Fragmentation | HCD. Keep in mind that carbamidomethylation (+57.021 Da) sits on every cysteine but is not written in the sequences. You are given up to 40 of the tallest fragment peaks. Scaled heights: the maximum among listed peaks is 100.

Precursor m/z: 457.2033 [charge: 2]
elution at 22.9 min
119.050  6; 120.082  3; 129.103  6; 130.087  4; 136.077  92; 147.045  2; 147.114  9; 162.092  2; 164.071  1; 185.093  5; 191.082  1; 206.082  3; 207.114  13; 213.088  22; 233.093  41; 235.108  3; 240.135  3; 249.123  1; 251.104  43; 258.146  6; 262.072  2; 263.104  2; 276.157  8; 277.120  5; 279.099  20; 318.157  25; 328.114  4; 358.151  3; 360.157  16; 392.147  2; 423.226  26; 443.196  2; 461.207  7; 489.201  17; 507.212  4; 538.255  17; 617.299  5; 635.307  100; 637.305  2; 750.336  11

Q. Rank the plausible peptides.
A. YDPDFEK
Reliability: 0.99

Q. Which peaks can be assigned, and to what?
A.
mz,ion
635.307,y5
136.077,immonium Y
251.104,a2
423.226,y3
318.157,y5 2+
213.088,int DP
279.099,b2
538.255,y4
489.201,int PDFE
360.157,int PDF
750.336,y6
147.114,y1
276.157,y2
129.103,y1-H2O
258.146,y2-H2O
617.299,y5-H2O
277.120,int FE
185.093,int DP-CO
130.087,y1-NH3
328.114,int DPD
235.108,int DF-CO
120.082,immonium F
392.147,int DFE
263.104,int DF
249.123,int FE-CO

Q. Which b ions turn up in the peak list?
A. b2.

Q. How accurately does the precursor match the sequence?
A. That is an error of +6.1 ppm, since the calculated m/z is 457.2005.